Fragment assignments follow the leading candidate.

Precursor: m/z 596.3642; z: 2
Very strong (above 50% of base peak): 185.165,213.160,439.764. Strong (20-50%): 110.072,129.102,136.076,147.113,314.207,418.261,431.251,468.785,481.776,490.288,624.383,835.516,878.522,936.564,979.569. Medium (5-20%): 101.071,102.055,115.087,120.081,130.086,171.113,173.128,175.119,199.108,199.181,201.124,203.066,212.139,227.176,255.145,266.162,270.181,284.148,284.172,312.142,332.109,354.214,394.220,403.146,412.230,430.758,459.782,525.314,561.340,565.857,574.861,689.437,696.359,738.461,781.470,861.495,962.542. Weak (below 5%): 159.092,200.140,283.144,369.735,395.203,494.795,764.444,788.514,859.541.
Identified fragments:
mz,ion
147.113,y1+
284.172,y2+
412.230,y3+
525.314,y4+
624.383,y5+
781.470,y6+
878.522,y7+
439.764,y7++
979.569,y8+
490.288,y8++
213.160,b2+
314.207,b3+
129.102,y1-H2O+
130.086,y1-NH3+
266.162,y2-H2O+
394.220,y3-H2O+
395.203,y3-NH3+
764.444,y6-NH3+
861.495,y7-NH3+
431.251,y7-NH3++
962.542,y8-NH3+
481.776,y8-NH3++
185.165,a2+
171.113,internal TP-CO
173.128,internal VT-CO
199.108,internal TP
201.124,internal VT
255.145,internal PR(cit)
354.214,internal PR(cit)V
101.071,Imm-Q
110.072,Imm-H
Ranked matches:
1. LVTPR(cit)VLQHK [very high]
Calculated monoisotopic mass: 1190.7135 Da
Intensity explained: 67%
Observed mass: 1190.714 Da
Stretches of unproven order: L1-V2
Apparently also in the isolation window: SDEAVKPFGLK (2+, m/z 595.83): b2+ 203.066, b3+ 332.109, b4+ 403.146, y5+ 561.340, y6+ 689.437, y8+ 859.541

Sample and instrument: Material from Homo sapiens was analysed. Sample conditions: material: saliva; clinical group: healthy; fraction: 2. Protein cleavage by trypsin. The technique used to fragment the peptides was HCD.